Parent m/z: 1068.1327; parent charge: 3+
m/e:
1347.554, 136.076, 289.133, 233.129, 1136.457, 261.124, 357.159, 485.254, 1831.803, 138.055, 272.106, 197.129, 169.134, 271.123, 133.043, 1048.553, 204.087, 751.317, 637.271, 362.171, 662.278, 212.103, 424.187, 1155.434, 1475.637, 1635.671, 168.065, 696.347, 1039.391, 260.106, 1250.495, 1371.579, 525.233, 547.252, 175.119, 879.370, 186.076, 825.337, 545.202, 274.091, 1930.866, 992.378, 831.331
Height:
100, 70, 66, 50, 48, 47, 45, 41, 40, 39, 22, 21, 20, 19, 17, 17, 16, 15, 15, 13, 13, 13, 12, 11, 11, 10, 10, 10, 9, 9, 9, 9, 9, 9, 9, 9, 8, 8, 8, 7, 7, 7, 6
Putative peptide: YPYTGQDC[+57.0215]STVVPVC[+57.0215]KPNPC[+57.0215]QNGGTC[+57.0215]SR (almost certain)
Theoretical neutral mass: 3201.3736 Da
Precursor error: +0.8 ppm
Cleavages seen: 16 of 27
From protein: Hyaluronan binding protein 2 (HABP2, F6VZ73)
Residues: 112-139
Precursor neutral mass: 3201.376 Da
Order not shown by the fragments: Y1-P2, G5-D7, C8-V11, P13-V14, G23-S27
Explained peaks:
mz,ion
133.043,immonium C(cam)
136.076,immonium Y
169.134,internal-VP-CO
175.119,y1
197.129,internal-VP
212.103,internal-PN
233.129,a2
260.106,internal-VC[+57.0215]
261.124,b2
289.133,internal-C[+57.0215]K
357.159,internal-PVC[+57.0215]
362.171,internal-PYT
424.187,b3
485.254,internal-PVC[+57.0215]K
525.233,b4
547.252,internal-PYTGQ
637.271,y6
662.278,internal-PYTGQD
696.347,internal-PVC[+57.0215]KPN
751.317,y7
825.337,b7
879.370,y8
1039.391,y9
1136.457,y10
1155.434,b10-H2O
1250.495,y11
1347.554,y12
1371.579,b12
1475.637,y13
1635.671,y14
1831.803,y16
1930.866,y17

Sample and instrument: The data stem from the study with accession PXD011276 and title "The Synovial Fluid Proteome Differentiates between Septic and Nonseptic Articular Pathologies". Organism(s): Equus caballus. Sample conditions: material: synovial fluid; health: healthy; collection: post mortem, abattoir; extract: ProteoMiner low-abundance protein enrichment, on-bead tryptic digest. Digestion enzyme: trypsin. Mass spectrometer: Q Exactive.